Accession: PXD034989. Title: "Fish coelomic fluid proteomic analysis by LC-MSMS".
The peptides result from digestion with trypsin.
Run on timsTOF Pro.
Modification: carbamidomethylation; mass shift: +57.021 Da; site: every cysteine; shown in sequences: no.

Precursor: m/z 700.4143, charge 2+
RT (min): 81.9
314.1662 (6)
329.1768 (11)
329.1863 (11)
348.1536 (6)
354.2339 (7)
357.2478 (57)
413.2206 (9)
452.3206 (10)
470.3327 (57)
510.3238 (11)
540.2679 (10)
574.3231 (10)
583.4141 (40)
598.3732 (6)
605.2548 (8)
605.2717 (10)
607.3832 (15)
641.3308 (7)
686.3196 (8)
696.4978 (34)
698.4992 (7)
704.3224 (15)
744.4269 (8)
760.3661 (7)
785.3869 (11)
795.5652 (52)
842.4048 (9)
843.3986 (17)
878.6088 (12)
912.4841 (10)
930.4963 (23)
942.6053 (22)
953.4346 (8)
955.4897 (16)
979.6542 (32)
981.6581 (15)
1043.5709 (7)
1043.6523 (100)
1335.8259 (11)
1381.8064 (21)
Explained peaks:
y3 357.25
y4 470.33
y5 583.41
y6 696.50
y7 795.57
y8 942.61
y9 1043.65
y11++ 607.38
b6 605.25
b7 704.32
b9 930.50
b10 1043.57
y4-H2O 452.32
y8-CH4SO 878.61
y9-CH4SO 979.65
y11-H2O++ 598.37
b7-H2O 686.32
b9-H2O 912.48
Possible identities: {"GEGITM[+15.9949]VLILPLK": "99%"}
Mods: oxidation on M6
Formula: C64H114N14O18S
Calculated monoisotopic mass: 1398.8156 Da
Error: -1.1 ppm
Intensity explained: 69%
Bonds covered: 8 of 12